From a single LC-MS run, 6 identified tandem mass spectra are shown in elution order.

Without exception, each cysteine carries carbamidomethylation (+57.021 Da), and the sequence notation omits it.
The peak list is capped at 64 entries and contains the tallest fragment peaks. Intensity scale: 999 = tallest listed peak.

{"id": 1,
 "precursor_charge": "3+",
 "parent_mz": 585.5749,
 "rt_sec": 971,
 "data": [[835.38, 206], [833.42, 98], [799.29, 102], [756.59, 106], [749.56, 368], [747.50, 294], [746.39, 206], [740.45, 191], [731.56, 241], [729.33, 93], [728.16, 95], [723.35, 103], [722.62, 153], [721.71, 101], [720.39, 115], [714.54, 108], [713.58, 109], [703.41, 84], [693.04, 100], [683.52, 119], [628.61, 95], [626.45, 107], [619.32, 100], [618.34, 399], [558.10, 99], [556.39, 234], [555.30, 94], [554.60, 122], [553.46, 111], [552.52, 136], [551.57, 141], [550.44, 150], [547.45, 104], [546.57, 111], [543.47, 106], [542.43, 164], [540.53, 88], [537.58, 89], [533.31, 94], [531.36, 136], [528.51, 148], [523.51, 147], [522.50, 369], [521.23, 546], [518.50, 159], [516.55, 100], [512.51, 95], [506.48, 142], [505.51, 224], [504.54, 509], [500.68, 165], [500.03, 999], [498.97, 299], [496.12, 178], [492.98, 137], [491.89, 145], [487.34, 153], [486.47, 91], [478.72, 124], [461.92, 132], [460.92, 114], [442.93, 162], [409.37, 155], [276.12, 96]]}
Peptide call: FQGGNSEDSSQNNQDK
ID confidence: 90%
Annotation:
* 618.34 = y5
* 746.39 = y6
* 833.42 = y7
* 460.92 = y8++
* 518.50 = y9++
* 740.45 = y14++
* 276.12 = b2
* 720.39 = b7
* 835.38 = b8
* 461.92 = b9++
* 747.50 = b14++
* 626.45 = y11++ or b12++
* 683.52 = y12++ or b13++
* 619.32 = y5 isotope

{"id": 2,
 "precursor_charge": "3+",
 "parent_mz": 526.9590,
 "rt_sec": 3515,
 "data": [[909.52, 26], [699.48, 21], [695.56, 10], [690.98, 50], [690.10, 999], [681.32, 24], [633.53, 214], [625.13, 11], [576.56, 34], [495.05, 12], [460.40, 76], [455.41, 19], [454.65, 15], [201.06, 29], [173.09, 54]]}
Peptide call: SIINNKPIYNQFK
ID confidence: 90%
Annotation:
* 699.48 = y5
* 909.52 = y7
* 576.56 = y9++
* 633.53 = y10++
* 690.10 = y11++
* 460.40 = y11+++
* 201.06 = b2
* 173.09 = a2

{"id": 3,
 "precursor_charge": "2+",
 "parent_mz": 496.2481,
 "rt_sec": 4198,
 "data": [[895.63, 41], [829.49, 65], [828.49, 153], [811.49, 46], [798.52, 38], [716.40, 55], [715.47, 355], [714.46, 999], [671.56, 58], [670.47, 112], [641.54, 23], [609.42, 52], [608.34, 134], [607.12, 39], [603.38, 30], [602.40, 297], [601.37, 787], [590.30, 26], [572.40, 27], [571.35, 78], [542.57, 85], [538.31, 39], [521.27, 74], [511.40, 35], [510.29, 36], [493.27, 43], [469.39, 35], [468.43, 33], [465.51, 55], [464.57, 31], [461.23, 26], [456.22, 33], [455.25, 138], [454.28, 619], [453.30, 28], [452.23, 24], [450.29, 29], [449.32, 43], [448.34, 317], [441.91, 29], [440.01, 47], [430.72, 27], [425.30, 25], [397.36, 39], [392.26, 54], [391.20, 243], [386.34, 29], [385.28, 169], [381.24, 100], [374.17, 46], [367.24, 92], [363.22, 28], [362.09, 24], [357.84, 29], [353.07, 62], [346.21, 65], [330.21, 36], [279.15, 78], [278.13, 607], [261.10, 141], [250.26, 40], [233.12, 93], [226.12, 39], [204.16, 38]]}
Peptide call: YNLFSYGK
ID confidence: 99%
Annotation:
* 204.16 = y2
* 367.24 = y3
* 454.28 = y4
* 601.37 = y5
* 714.46 = y6
* 828.49 = y7
* 278.13 = b2
* 391.20 = b3
* 538.31 = b4
* 811.49 = y7-NH3
* 261.10 = b2-NH3
* 374.17 = b3-NH3
* 521.27 = b4-NH3
* 608.34 = b5-NH3
* 363.22 = a3
* 510.29 = a4
* 392.26 = b3 isotope
* 455.25 = y4 isotope
* 602.40 = y5 isotope
* 609.42 = b5-NH3 isotope
* 715.47 = y6 isotope
* 829.49 = y7 isotope

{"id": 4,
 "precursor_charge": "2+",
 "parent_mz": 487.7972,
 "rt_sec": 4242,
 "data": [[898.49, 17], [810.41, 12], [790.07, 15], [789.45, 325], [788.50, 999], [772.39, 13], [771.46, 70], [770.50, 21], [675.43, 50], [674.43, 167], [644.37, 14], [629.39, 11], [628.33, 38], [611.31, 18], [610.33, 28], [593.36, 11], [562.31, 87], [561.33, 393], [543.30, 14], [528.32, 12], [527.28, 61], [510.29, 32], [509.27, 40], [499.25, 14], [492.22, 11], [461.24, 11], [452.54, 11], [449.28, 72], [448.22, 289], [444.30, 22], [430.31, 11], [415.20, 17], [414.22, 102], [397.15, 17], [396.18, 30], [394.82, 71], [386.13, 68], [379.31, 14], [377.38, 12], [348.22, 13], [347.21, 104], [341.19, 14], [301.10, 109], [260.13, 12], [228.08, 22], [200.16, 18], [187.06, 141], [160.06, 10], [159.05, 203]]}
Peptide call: SVNLLTSLK
ID confidence: 99%
Annotation:
* 347.21 = y3
* 448.22 = y4
* 561.33 = y5
* 674.43 = y6
* 788.50 = y7
* 394.82 = y7++
* 444.30 = y8++
* 187.06 = b2
* 301.10 = b3
* 414.22 = b4
* 527.28 = b5
* 628.33 = b6
* 770.50 = y7-H2O
* 771.46 = y7-NH3
* 396.18 = b4-H2O
* 509.27 = b5-H2O
* 610.33 = b6-H2O
* 159.05 = a2
* 415.20 = b4 isotope
* 449.28 = y4 isotope
* 528.32 = b5 isotope
* 562.31 = y5 isotope
* 629.39 = b6 isotope
* 675.43 = y6 isotope
* 772.39 = y7-NH3 isotope
* 789.45 = y7 isotope

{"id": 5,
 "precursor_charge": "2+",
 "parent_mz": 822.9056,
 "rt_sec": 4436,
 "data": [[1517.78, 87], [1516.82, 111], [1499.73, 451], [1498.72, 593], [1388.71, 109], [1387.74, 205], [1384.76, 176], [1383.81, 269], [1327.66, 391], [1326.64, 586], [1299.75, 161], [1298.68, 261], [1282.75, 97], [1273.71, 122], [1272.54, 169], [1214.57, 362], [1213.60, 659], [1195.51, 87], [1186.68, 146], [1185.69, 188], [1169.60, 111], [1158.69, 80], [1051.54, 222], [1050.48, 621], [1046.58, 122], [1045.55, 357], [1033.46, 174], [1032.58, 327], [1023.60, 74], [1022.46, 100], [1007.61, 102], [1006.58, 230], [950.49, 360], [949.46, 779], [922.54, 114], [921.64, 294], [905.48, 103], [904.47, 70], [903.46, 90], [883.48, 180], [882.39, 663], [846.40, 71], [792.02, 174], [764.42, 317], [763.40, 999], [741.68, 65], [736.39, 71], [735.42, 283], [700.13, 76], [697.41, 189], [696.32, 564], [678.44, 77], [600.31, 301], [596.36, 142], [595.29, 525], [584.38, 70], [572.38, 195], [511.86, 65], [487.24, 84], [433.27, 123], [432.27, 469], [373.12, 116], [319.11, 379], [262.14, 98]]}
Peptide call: TRDNLYWTYLGDK
ID confidence: 99%
Annotation:
* 262.14 = y2
* 319.11 = y3
* 432.27 = y4
* 595.29 = y5
* 696.32 = y6
* 882.39 = y7
* 1045.55 = y8
* 1158.69 = y9
* 1272.54 = y10
* 1387.74 = y11
* 373.12 = b3
* 487.24 = b4
* 600.31 = b5
* 763.40 = b6
* 949.46 = b7
* 1050.48 = b8
* 1213.60 = b9
* 1326.64 = b10
* 1383.81 = b11
* 1498.72 = b12
* 678.44 = y6-H2O
* 1032.58 = b8-H2O
* 1195.51 = b9-H2O
* 572.38 = a5
* 735.42 = a6
* 1022.46 = a8
* 1298.68 = a10
* 433.27 = y4 isotope
* 596.36 = y5 isotope
* 697.41 = y6 isotope
* 764.42 = b6 isotope
* 883.48 = y7 isotope
* 950.49 = b7 isotope
* 1046.58 = y8 isotope
* 1051.54 = b8 isotope
* 1214.57 = b9 isotope
* 1273.71 = y10 isotope
* 1327.66 = b10 isotope
* 1384.76 = b11 isotope
* 1388.71 = y11 isotope
* 1499.73 = b12 isotope

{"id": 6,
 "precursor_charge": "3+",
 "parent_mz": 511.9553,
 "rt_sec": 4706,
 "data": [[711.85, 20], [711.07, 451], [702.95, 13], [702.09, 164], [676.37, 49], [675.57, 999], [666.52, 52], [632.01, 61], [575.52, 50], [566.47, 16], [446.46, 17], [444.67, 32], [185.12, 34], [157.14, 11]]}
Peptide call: IASLEEFNEIIKK
ID confidence: 90%
Annotation:
* 575.52 = y9++
* 632.01 = y10++
* 675.57 = y11++
* 711.07 = y12++
* 185.12 = b2
* 666.52 = y11-H2O++
* 702.09 = y12-H2O++

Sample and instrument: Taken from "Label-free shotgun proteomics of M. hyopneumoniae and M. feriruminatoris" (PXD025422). Species in the dataset: Mesomycoplasma hyopneumoniae 232 and Mycoplasma feriruminatoris. Sample details: strain: 232; material: cells; medium: Hayflick medium without glucose with 0.5% sodium pyruvate; time: 48 h growth. The protease here was trypsin. Instrument: LTQ Orbitrap Velos, CID. Fragment tolerance: 0.5 m/z.